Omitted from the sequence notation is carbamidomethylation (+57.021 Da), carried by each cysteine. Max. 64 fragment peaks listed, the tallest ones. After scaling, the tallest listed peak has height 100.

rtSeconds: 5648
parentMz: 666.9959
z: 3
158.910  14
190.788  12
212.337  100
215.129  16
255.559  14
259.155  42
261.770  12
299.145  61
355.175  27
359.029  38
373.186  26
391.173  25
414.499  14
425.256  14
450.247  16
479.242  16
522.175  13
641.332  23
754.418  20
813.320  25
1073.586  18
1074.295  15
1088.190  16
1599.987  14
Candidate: DHSYYFIATFITDHIR (high, 90%)
Calculated monoisotopic mass: 1997.9636 Da | Error: +1.2 ppm | Backbone bonds with an ion: 5 of 15 | Protein: S-formylglutathione hydrolase (ESD, P10768) | Residues: 259-274 | Species: Homo sapiens
Fragment assignments:
- 425.26: y3
- 641.33: y5
- 754.42: y6
- 813.32: b6
- 1073.59: y9

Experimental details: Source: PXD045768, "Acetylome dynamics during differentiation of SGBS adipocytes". Organism(s): Homo sapiens. The enzyme used for digestion was trypsin. The peptides were measured on Q Exactive HF.